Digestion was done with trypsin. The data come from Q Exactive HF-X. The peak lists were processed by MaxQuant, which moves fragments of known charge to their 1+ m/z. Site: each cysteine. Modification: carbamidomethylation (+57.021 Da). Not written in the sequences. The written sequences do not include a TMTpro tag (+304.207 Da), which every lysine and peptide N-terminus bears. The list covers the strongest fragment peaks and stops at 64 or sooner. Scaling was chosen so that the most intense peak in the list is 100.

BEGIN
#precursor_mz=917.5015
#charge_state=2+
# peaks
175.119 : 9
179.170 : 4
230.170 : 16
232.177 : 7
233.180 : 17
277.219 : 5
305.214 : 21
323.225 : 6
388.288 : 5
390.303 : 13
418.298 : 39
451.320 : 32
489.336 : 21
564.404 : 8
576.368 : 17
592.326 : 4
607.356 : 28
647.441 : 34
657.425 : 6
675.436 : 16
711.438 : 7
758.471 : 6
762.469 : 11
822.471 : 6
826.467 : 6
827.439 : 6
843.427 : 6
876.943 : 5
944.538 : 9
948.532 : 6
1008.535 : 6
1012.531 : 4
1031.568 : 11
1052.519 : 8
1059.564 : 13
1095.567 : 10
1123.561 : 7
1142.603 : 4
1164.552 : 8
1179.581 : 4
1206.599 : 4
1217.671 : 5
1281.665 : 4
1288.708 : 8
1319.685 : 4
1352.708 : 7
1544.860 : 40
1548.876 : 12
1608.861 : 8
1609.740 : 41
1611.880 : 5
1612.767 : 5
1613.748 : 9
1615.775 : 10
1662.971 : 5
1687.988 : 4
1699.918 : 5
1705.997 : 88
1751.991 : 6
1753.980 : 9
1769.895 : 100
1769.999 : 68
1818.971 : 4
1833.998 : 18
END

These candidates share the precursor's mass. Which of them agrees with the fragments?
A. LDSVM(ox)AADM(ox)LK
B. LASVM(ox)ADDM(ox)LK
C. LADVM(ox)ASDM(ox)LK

Option B: LASVM(ox)ADDM(ox)LK. b and y ions with a match: 7 for A, 12 for B and 8 for C.

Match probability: 0.99
Ions assigned: 451.320 y1 +K | 564.404 y2 +L | 711.438 y3 +M(ox) | 826.467 y4 +D | 1012.531 y6 +AD | 418.298 b1 +L | 489.336 b2 +A | 576.368 b3 +S | 675.436 b4 +V | 822.471 b5 +M(ox) | 1008.535 b7 +AD | 1123.561 b8 +D | 762.469 y4-64 | 948.532 y6-64 | 1281.665 y9-64 | 1352.708 y10-64 | 657.425 b4-18 | 758.471 b5-64 | 944.538 b7-64 | 1059.564 b8-64 | 1206.599 b9-64 | 1319.685 b10-64 | 390.303 a1 | 647.441 a4 | 1095.567 a8 | 1833.998 precursor | 305.214 cleaved tag